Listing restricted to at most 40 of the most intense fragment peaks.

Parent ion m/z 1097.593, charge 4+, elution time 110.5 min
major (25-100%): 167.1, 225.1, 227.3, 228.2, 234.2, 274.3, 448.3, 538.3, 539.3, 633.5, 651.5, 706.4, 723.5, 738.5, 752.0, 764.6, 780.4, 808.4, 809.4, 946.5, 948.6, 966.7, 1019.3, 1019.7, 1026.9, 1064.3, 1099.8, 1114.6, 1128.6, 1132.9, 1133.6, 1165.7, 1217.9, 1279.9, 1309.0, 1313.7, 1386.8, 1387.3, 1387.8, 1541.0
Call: LLSHSLLVTLAC(+57.02)H(+57.02)LPNDFTPAVHASLDKFLANVSTVLTSK (prob. 35%); else other (prob. 65%)
Fragment ions:
227.3,b2
234.2,y2
274.3,y5++
448.3,y4
538.3,b5
633.5,b6-H2O
651.5,b6
752.0,b13++
764.6,b7
948.6,y9
1019.7,y10
1099.8,y21++
1132.9,y11
1279.9,y12
1309.0,b12
1386.8,y26++

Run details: Protease for the digest: trypsin. How were the ions fragmented? By HCD. Expect fragment mass errors of up to 0.5 m/z.